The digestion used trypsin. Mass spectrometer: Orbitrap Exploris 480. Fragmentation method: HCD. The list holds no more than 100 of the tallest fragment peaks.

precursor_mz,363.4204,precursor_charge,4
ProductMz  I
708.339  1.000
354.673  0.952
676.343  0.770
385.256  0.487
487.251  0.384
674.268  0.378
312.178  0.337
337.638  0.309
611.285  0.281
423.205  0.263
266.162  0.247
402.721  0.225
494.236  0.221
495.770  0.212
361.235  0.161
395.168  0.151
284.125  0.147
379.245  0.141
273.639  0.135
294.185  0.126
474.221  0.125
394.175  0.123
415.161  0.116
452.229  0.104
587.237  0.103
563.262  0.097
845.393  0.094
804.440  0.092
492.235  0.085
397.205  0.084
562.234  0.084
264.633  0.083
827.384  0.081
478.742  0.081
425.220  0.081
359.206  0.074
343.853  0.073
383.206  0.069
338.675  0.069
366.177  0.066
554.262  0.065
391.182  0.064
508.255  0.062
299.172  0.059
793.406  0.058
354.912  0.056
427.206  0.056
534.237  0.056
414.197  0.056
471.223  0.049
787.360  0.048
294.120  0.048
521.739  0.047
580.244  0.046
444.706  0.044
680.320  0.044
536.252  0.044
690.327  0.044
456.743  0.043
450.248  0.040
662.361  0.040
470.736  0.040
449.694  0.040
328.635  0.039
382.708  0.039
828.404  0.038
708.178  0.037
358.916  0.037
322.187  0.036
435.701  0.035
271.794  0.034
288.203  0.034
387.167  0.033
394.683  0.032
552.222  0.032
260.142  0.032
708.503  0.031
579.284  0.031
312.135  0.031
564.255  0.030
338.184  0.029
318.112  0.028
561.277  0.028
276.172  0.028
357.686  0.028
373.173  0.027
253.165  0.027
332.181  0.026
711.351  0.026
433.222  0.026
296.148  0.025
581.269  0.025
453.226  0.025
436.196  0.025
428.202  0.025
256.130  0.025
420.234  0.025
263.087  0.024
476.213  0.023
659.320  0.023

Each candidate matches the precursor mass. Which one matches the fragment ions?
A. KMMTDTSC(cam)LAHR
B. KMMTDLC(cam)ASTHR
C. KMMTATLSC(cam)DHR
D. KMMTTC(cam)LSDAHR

C - KMMTATLSC(cam)DHR.

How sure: firm, 99%
Assignments:
ion	m/z
b2	260.142
y4++	294.120
y2	312.178
y5-H2O++	328.635
y5++	337.638
precursor-H2O++++	358.916
b3-H2O	373.173
b3	391.182
y6++	394.175
y3	427.206
y7-H2O++	435.701
y7-NH3++	436.196
y7++	444.706
y8-H2O++	471.223
b4-H2O	474.221
b4	492.235
y9-H2O++	521.739
b5	563.262
y4	587.237
y5	674.268
y6	787.360
Probable co-eluting peptide: IKHPGEMFK/3 at m/z 362.86, with b3 379.245, y3 425.220, y4 554.262, y5 611.285, b6 662.361, y6 708.339, b7 793.406, y7 845.393